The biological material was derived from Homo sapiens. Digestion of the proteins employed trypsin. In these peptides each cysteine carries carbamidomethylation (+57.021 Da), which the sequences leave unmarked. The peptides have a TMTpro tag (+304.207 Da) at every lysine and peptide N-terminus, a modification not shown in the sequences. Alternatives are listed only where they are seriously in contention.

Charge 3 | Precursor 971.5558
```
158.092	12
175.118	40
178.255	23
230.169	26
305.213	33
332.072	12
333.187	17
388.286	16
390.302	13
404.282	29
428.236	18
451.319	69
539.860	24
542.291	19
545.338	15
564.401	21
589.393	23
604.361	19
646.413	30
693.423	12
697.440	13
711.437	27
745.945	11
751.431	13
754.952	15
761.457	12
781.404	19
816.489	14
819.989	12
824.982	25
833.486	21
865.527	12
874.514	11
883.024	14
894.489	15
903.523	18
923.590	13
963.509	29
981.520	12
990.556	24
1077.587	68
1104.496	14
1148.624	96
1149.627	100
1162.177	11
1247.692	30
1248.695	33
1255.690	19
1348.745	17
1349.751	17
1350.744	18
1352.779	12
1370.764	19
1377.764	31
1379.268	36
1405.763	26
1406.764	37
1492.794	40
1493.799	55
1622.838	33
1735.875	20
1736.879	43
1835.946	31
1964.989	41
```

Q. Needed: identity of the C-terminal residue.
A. Arginine [R].

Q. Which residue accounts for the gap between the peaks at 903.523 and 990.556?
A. The spacing comes out at 87.033. That corresponds to serine (S), residue mass 87.032.

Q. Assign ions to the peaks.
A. y(1) at 175.118, y(3) at 333.187, y(5) at 545.338, y(8) at 816.489, y(9) at 903.523, y(10) at 990.556, y(11) at 1077.587, y(12) at 1148.624, y(13) at 1247.692, y(14) at 1348.745, y(15) at 1405.763, y(16) at 1492.794, y(18) at 1735.875, b(1) at 404.282, b(4)^2 at 539.860, b(5)^2 at 589.393, b(6)^2 at 646.413, b(10)^2 at 833.486, b(11)^2 at 883.024, y(1)-17 at 158.092, y(7)-18 at 697.440, b(8)-17^2 at 745.945, b(11)-17^2 at 874.514, cleaved tag at 305.213, y(12)+i at 1149.627, y(13)+i at 1248.695, y(14)+i at 1349.751, y(14)+2i at 1350.744, y(15)+i at 1406.764, y(16)+i at 1493.799

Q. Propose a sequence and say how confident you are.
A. VKIEVNESGTVASSSTAVIVSAR
Probability correct: 99%
Competing matches: nothing close